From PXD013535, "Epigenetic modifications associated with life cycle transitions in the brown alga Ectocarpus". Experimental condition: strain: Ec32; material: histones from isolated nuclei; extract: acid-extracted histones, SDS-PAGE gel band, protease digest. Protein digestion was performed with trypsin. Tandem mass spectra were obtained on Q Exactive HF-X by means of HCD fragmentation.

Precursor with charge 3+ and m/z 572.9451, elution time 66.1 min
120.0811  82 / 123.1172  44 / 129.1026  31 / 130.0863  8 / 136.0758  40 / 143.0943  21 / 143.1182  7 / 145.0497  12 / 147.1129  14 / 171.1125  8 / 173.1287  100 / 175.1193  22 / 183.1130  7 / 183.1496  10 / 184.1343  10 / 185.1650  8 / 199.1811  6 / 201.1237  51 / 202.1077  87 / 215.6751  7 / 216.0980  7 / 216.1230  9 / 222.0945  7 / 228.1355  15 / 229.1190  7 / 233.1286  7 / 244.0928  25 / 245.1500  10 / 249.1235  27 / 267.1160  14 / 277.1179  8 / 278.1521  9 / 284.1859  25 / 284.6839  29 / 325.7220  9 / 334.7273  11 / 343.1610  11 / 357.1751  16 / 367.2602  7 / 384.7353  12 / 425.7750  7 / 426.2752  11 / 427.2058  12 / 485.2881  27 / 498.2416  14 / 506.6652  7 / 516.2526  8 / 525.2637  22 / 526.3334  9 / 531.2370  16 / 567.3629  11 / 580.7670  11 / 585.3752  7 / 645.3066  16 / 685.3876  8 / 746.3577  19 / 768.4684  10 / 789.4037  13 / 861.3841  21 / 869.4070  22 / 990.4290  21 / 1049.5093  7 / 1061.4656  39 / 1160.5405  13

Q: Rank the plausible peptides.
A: SLLNEVAEDTFAHDR
Reliability: 99%

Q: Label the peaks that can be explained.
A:
120.0811 → Imm-F
173.1287 → a2
175.1193 → y1
183.1130 → b2-18
201.1237 → b2
343.1610 → int NEV
357.1751 → int LNE
427.2058 → y3
498.2416 → y4
531.2370 → y9^2
580.7670 → y10^2
645.3066 → y5
746.3577 → y6
861.3841 → y7
990.4290 → y8
1061.4656 → y9
1160.5405 → y10

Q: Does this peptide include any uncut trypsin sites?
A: Missed cleavages: none.

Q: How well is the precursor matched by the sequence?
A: Since the calculated m/z is 572.9444, the error works out to +1.2 ppm.